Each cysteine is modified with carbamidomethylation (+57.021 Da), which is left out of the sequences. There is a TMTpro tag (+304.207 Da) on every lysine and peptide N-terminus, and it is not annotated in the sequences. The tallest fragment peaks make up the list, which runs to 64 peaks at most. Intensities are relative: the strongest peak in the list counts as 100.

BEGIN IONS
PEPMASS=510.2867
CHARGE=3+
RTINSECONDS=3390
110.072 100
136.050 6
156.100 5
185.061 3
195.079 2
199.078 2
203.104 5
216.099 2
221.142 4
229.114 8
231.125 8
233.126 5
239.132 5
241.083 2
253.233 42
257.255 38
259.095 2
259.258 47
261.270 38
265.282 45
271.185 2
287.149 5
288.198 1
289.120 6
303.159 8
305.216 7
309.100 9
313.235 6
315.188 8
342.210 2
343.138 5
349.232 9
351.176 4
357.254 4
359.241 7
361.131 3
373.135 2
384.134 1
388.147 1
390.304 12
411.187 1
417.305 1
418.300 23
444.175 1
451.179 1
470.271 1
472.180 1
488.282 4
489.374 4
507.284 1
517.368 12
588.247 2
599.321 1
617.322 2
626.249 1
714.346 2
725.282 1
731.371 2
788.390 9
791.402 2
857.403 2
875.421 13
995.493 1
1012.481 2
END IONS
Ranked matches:
1) LVHSGNEEALR, confident, 99%
Formula: C59[13C]7H110N18[15N]2O21 | Theoretical neutral mass: 1527.8330 Da | Precursor mass error: +3.4 ppm | Matched intensity: 37% | Backbone bonds with an ion: 8 of 10 | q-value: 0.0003 | Protein match: Carnitine O-palmitoyltransferase 2, mitochondrial (Cpt2, G3GTN3) | Location: 307-317 | Organism: Cricetulus griseus
Ion assignments:
359.24,y3
488.28,y4
617.32,y5
731.37,y6
788.39,y7
875.42,y8
1012.48,y9
418.30,b1
517.37,b2
342.21,y3-NH3
470.27,y4-H2O
599.32,y5-H2O
714.35,y6-NH3
857.40,y8-H2O
390.30,a1
489.37,a2
373.14,internal NEE
388.15,internal SGNE
444.18,internal NEEA
110.07,Imm-H
305.22,intact tag

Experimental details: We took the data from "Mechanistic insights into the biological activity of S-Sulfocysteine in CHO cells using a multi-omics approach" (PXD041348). The sample comes from Cricetulus griseus. Experimental condition: run type: fraction series; strain: CHO-K1 GS; material: cells; extract: tryptic peptides, high pH reversed-phase fraction; fraction: fraction 2. The sample was digested using trypsin. The instrument used was timsTOF Pro.